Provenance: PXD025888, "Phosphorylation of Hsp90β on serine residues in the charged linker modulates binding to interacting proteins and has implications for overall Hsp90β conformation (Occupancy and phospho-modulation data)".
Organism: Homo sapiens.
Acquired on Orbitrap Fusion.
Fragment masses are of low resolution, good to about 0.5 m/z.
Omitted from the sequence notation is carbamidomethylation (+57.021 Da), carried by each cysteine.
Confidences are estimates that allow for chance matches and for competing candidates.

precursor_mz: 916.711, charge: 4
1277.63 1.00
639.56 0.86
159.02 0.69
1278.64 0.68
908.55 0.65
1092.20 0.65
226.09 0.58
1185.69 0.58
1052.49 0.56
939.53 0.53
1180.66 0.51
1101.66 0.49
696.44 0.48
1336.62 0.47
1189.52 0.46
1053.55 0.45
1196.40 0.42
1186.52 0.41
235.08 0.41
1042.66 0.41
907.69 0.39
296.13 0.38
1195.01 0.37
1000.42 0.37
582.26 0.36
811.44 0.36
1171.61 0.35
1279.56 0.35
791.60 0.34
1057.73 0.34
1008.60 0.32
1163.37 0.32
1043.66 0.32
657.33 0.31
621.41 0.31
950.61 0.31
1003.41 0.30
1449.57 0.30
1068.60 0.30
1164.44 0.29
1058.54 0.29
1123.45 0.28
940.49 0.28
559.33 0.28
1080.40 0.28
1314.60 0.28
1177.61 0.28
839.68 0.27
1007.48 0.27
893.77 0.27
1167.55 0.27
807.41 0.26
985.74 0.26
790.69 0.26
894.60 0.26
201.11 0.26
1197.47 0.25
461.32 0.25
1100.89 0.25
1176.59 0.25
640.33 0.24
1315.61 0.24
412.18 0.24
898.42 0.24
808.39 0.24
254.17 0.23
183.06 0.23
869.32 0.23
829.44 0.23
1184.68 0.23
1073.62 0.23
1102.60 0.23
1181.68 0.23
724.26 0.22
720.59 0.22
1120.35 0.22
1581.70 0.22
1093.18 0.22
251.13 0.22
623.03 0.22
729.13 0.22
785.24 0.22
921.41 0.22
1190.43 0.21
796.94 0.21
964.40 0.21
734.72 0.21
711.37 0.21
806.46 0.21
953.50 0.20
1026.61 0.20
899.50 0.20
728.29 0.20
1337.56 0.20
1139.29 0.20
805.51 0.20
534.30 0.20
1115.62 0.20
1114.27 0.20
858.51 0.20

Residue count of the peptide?
31 residues long.

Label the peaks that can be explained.
254.17 = y_2, 412.18 = y_4, 559.33 = y_5, 696.44 = y_6, 811.44 = y_7, 1052.49 = y_9, 1180.66 = y_10, 1277.63 = y_11, 639.56 = y_11++, 1042.66 = y_18++, 201.11 = b_2, 461.32 = b_4, 711.37 = b_6, 1068.60 = b_9, 1167.55 = b_10, 1314.60 = b_11, 839.68 = b_14++, 964.40 = b_16++, 1000.42 = b_17++, 1057.73 = b_18++, 734.72 = b_19+++, 183.06 = b_2-H2O, 807.41 = b_7-H2O, 1092.20 = b_19-H2O++, 939.53 = y_8 or b_8, 159.02 = W immonium, 1053.55 = y_9 M+1, 1181.68 = y_10 M+1, 1278.64 = y_11 M+1, 1315.61 = b_11 M+1

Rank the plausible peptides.
VTLFLHNNEVFHEPHIADSWPQLQDHFSAVK(+8.01) - very high

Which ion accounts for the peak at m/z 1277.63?
m/z 1277.63 is assigned as y_11, that is, the last 11 residues (PQLQDHFSAVK), charge 1+.

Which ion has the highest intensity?
m/z: 1277.63 | Ion: y_11 | Description: the last 11 residues (PQLQDHFSAVK), charge 1+

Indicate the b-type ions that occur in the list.
b2, b4, b6, b9, b10, b11, b14, b16, b17, b18 and b19.

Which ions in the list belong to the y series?
y2, y4, y5, y6, y7, y9, y10, y11 and y18.